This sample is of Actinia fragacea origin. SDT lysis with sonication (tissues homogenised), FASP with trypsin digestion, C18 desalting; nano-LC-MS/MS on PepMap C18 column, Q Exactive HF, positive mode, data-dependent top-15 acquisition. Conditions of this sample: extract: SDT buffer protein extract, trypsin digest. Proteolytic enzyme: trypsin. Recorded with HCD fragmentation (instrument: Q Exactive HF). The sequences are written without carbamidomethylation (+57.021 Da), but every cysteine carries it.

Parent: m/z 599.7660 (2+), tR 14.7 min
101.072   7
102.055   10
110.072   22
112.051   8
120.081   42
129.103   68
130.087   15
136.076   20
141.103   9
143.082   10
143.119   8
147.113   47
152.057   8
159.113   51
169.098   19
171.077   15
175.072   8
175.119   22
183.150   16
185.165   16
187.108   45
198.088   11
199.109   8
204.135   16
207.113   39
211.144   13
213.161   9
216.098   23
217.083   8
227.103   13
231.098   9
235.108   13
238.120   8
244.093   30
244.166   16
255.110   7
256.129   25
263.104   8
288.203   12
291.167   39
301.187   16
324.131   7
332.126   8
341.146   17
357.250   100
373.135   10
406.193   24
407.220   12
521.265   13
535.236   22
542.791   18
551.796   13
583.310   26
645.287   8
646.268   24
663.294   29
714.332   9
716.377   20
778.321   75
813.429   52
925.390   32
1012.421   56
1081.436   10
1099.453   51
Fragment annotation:
ion	m/z
y1 +K	147.11
y2 +G	204.14
y3 +S	291.17
y4 +D	406.19
y5 +E	535.24
y6 +Q	663.29
y7 +D	778.32
y8 +F	925.39
y9 +S	1012.42
y10 +S	1099.45
b2 +VS	187.11
y1-H2O	129.10
y1-NH3	130.09
y6-H2O	645.29
y6-NH3	646.27
y10-H2O	1081.44
b2-H2O	169.10
b3-H2O	256.13
a2	159.11
int. SS	175.07
int. SF-CO	207.11
int. DQ-CO	216.10
int. SF	235.11
int. DQ	244.09
int. FD	263.10
int. DQE	373.14
Imm-Q	101.07
Imm-E	102.06
Imm-F	120.08
Sequence: VSSFDQEDSGK - almost certain
Modified residues: none | Mass error: +2.1 ppm | Bond coverage: 10 of 10 | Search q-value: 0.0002 | From protein: Supervillin-like isoform X1 (LOC116289420, A0A6P8H731) | Residues: 320-330